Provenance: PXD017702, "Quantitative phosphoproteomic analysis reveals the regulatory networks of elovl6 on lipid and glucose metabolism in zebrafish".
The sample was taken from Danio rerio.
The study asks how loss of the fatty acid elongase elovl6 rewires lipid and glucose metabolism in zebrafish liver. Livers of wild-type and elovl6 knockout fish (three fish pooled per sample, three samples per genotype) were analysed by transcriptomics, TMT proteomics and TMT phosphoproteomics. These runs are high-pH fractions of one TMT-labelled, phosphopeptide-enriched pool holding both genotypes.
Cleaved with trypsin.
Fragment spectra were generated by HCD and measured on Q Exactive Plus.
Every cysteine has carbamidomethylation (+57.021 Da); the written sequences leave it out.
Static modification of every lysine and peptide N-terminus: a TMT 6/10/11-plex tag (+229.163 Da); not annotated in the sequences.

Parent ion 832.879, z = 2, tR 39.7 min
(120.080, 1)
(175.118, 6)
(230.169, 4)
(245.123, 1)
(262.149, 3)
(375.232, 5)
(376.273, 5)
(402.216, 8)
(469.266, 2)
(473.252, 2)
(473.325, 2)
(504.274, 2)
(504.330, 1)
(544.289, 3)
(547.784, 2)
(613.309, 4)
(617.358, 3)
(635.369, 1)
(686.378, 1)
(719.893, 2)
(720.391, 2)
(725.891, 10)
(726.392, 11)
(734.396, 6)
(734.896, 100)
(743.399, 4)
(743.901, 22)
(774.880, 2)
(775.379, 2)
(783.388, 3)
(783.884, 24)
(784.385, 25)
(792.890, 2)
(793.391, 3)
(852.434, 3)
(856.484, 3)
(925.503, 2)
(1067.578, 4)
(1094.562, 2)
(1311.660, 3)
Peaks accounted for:
| m/z | ion |
|---|---|
| 175.118 | y1 |
| 230.169 | intact tag |
| 245.123 | y2-NH3 |
| 262.149 | y2 |
| 375.232 | y3 |
| 402.216 | b2 |
| 473.252 | b3 |
| 504.274 | y4 |
| 544.289 | b4 |
| 613.309 | b5-H3PO4 |
| 617.358 | y5 |
| 686.378 | y6-H3PO4 |
| 726.392 | b6-H3PO4 |
| 743.399 | y7-H3PO4 |
| 783.884 | prec-H3PO4++ |
| 784.385 | prec-H3PO4++ iso1 |
| 856.484 | y8-H3PO4 |
Candidates, best first:
  GDAAS[Phospho]LGS[Phospho]LELSR (secure, 99%)
Elemental formula: C60[13C]4H112N17[15N]O29P2; Calculated mass: 1663.7422 Da; Share of listed intensity explained: 38%; Protein: Neurobeachin-like protein 2 (nbeal1, A0A0R4IDF6); Protein positions: 1323-1335; Protein's organism: Danio rerio; Measured neutral mass: 1663.743 Da; Residues whose order the peaks leave open: G1-D2, S5-S8